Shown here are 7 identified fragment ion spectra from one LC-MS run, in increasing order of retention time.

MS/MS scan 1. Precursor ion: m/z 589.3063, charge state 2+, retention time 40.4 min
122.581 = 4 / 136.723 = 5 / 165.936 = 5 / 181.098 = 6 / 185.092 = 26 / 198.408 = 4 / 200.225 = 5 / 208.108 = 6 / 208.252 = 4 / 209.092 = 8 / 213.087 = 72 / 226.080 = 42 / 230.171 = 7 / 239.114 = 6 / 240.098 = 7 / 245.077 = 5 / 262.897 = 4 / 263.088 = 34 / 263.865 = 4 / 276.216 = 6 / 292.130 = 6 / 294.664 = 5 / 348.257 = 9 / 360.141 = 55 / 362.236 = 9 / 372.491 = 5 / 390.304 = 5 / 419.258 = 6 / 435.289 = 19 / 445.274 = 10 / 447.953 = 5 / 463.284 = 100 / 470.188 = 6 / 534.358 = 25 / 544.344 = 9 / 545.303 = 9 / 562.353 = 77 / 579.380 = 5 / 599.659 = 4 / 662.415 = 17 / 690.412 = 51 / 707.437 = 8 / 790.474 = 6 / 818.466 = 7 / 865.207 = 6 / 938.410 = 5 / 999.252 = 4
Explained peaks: 263.09 y2 +DE; 360.14 y3 +P; 362.24 b1 +[TMTpro]-G; 463.28 b2 +T; 562.35 b3 +V; 690.41 b4 +Q; 818.47 b5 +Q; 245.08 y2-18; 470.19 y4-18; 445.27 b2-18; 544.34 b3-18; 435.29 a2; 534.36 a3; 662.42 a4; 790.47 a5; 185.09 int. PD-28; 213.09 int. PD
Leading candidate: [TMTpro]-GTVQQPDE, almost certain
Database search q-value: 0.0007; Neutral mass: 1176.598 Da

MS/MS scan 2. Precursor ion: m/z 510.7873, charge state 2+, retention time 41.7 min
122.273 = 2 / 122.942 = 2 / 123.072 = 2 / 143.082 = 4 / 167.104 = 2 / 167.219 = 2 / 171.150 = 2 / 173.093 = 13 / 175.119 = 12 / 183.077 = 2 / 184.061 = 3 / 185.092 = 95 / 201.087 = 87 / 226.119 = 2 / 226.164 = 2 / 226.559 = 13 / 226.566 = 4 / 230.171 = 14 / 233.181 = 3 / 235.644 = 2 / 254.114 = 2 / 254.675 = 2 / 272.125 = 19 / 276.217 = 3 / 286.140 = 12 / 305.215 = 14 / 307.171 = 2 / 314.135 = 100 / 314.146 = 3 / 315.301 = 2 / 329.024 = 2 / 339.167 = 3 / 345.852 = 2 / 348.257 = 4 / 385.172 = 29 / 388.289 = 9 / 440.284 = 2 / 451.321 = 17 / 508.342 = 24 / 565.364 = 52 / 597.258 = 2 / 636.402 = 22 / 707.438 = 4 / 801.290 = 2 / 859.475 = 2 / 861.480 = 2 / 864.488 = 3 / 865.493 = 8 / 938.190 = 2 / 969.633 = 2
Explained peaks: 451.32 y1 +K[TMTpro]; 508.34 y2 +G; 565.36 y3 +G; 636.40 y4 +A; 707.44 y5 +A; 185.09 b2 +[Acetyl]-AA; 314.14 b3 +E; 385.17 b4 +A; 286.14 a3; 143.08 int. AA; 173.09 int. AE-28; 183.08 int. AE-18; 201.09 int. AE; 254.11 int. AEA-18; 272.13 int. AEA; 305.22 cleaved tag
Leading candidate: [Acetyl]-AAEAAGGK[TMTpro], almost certain
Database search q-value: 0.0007; Neutral mass: 1019.560 Da

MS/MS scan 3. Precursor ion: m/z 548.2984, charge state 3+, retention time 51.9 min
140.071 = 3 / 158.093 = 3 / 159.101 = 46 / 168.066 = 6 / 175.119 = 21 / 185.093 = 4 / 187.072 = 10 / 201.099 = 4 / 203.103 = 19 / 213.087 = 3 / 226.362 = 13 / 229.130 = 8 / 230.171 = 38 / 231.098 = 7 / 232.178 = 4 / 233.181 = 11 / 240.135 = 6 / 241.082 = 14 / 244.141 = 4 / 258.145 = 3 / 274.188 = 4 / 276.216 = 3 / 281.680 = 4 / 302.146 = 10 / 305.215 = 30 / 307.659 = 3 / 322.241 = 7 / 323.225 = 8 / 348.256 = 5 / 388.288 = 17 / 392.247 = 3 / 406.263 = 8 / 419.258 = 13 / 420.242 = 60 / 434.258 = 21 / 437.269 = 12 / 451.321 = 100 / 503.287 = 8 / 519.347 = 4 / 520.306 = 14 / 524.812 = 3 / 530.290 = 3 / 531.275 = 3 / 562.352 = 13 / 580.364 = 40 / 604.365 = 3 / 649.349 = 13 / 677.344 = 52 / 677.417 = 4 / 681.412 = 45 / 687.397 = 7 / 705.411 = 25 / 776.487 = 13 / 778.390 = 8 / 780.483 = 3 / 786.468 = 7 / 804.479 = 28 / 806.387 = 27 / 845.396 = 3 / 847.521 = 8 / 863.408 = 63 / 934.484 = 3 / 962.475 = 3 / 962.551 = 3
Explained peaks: 451.32 y1 +K[TMTpro]; 580.36 y2 +E; 681.41 y3 +T; 780.48 y4 +V; 419.26 y5^2 +G; 420.24 b1 +[TMTpro]-D; 677.34 b3 +QE; 806.39 b4 +E; 863.41 b5 +G; 962.48 b6 +V; 562.35 y2-18; 281.68 y2-18^2; 530.29 b2-18; 531.28 b2-17; 845.40 b5-18; 392.25 a1; 520.31 a2; 649.35 a3; 778.39 a4; 934.48 a6; 187.07 int. EG; 203.10 int. TE-28; 213.09 int. TE-18; 231.10 int. TE; 240.14 int. GVT-18; 258.15 int. GVT; 305.22 cleaved tag
Leading candidate: [TMTpro]-DQEEGVTEK[TMTpro], almost certain
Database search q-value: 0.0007; Neutral mass: 1641.873 Da

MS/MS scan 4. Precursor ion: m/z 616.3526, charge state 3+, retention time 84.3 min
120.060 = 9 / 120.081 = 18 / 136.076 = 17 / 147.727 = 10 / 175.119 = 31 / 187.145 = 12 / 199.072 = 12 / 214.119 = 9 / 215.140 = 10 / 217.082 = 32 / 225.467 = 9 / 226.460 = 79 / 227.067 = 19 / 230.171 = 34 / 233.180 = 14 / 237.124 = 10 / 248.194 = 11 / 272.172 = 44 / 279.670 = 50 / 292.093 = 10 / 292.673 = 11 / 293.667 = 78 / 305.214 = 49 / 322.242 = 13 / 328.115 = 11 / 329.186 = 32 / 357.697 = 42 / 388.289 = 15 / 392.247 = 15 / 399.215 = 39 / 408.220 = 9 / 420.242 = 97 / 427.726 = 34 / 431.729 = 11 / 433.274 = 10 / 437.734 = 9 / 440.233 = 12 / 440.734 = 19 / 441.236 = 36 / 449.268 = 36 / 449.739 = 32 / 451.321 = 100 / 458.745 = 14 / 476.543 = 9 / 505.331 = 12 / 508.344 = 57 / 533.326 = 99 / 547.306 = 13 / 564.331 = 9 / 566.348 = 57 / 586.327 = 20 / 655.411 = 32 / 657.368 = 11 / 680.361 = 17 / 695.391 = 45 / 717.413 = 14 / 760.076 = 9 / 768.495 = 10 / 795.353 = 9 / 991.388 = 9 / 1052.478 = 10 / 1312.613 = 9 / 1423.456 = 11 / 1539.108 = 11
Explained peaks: 451.32 y1 +K[TMTpro]; 508.34 y2 +G; 655.41 y3 +F; 768.50 y4 +I; 392.25 b1 +[TMTpro]-S; 449.27 b2 +G; 586.33 b3 +H; 293.67 b3^2; 657.37 b4 +A; 329.19 b4^2; 357.70 b5^2 +G; 408.22 b6^2 +T; 458.75 b7^2 +T; 399.22 b6-18^2; 449.74 b7-18^2; 120.08 immonium F; 136.08 immonium Y; 305.21 cleaved tag
Leading candidate: [TMTpro]-SGHAGTTYIFGK[TMTpro], almost certain
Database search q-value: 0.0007; Neutral mass: 1846.036 Da

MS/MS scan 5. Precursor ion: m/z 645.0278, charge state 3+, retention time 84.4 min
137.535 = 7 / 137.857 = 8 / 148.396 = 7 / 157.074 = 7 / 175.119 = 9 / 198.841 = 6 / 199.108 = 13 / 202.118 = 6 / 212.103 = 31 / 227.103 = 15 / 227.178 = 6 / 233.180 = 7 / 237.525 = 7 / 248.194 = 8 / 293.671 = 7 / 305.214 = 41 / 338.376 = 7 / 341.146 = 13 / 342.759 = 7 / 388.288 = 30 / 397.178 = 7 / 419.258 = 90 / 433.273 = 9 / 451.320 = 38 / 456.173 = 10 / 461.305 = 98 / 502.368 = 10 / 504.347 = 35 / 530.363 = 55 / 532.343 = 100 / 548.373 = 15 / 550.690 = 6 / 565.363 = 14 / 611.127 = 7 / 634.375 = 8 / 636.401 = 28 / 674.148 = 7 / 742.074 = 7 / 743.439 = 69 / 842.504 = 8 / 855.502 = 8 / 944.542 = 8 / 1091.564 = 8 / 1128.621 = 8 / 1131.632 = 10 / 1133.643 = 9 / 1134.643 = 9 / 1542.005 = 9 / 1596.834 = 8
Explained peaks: 451.32 y1 +K[TMTpro]; 565.36 y2 +N; 636.40 y3 +A; 1091.56 y7; 419.26 b1 +[TMTpro]-N; 532.34 b2 +I; 743.44 b4 +PN; 842.50 b5 +V; 504.35 a2; 199.11 int. PE-28; 212.10 int. PN; 227.10 int. PE; 341.15 int. PEN; 456.17 int. PEND; 305.21 cleaved tag
Leading candidate: [TMTpro]-NIPNVPENDANK[TMTpro], almost certain
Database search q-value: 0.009; Neutral mass: 1932.062 Da

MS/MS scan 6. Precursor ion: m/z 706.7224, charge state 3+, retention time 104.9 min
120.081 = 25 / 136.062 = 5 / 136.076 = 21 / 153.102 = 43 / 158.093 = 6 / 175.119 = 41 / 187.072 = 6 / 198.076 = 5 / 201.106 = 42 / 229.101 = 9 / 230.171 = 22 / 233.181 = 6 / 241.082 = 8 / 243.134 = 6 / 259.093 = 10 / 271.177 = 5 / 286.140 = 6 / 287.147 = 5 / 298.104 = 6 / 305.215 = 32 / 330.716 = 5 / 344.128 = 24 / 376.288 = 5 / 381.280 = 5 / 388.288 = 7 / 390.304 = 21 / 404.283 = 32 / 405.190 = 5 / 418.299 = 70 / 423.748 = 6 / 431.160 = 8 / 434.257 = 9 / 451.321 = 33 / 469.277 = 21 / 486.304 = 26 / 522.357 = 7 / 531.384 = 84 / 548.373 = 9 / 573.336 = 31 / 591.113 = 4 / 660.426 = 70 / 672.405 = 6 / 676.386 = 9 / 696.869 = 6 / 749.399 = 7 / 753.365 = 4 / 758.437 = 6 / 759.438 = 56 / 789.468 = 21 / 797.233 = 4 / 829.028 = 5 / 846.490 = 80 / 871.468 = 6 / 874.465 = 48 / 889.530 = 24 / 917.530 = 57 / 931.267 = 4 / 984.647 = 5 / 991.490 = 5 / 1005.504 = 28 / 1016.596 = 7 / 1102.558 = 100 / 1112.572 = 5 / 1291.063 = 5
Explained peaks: 175.12 y1 +R; 486.30 y4 +PTL; 573.34 y5 +S; 672.41 y6 +V; 759.44 y7 +S; 874.47 y8 +D; 1005.50 y9 +M; 1102.56 y10 +P; 418.30 b1 +[TMTpro]-L; 531.38 b2 +L; 660.43 b3 +E; 789.47 b4 +E; 846.49 b5 +G; 917.53 b6 +A; 1016.60 b7 +V; 158.09 y1-17; 271.18 y2-17; 469.28 y4-17; 390.30 a1; 889.53 a6; 187.07 int. EG; 201.11 int. PM-28; 229.10 int. PM; 241.08 int. EE-18; 243.13 int. LE; 259.09 int. EE; 286.14 int. SPT; 344.13 int. PMD; 431.16 int. PMDS; 305.22 cleaved tag
Leading candidate: [TMTpro]-LLEEGAVPMDSVSPTLR, almost certain
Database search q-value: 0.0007; Neutral mass: 2117.145 Da

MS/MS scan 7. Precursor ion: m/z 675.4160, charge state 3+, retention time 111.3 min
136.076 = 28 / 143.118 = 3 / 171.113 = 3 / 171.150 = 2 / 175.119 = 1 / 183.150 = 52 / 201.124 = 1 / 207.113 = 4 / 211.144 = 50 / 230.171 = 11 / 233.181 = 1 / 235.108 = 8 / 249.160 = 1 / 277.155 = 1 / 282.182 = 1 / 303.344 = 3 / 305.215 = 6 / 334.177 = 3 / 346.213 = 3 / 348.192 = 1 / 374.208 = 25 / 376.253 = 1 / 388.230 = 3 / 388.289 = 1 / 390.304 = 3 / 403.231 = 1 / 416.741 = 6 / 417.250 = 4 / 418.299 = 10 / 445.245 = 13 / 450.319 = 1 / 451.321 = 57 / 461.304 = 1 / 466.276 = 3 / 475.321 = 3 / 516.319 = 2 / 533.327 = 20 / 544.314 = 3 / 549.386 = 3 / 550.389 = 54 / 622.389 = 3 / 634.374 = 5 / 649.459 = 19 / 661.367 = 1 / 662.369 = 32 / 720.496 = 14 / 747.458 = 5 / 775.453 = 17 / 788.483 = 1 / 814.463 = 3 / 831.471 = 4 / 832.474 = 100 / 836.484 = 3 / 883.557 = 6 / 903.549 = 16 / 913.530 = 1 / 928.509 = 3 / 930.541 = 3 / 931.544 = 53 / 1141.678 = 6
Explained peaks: 451.32 y1 +K[TMTpro]; 550.39 y2 +V; 649.46 y3 +V; 720.50 y4 +A; 883.56 y5 +Y; 418.30 b1 +[TMTpro]-L; 533.33 b2 +D; 662.37 b3 +E; 775.45 b4 +L; 832.47 b5 +G; 931.54 b6 +V; 1141.68 b8 +PL; 814.46 b5-18; 913.53 b6-18; 390.30 a1; 634.37 a3; 747.46 a4; 903.55 a6; 143.12 int. LG-28; 171.11 int. LG; 183.15 int. PL-28; 207.11 int. YA-28; 211.14 int. PL; 235.11 int. YA; 249.16 int. LY-28; 277.16 int. LY; 334.18 int. YAV; 348.19 int. LYA; 374.21 int. PLY; 445.25 int. PLYA; 544.31 int. PLYAV; 136.08 immonium Y; 305.22 cleaved tag
Leading candidate: [TMTpro]-LDELGVPLYAVVK[TMTpro], almost certain
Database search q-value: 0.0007; Neutral mass: 2023.226 Da

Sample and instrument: The sample is from Rattus norvegicus. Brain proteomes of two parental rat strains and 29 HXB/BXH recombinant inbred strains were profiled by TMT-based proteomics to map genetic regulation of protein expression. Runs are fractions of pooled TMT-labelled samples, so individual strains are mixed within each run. Sample conditions: material: whole brain. Protein digestion was performed with trypsin. The measurements used Orbitrap Fusion as the mass spectrometer and HCD for fragmentation.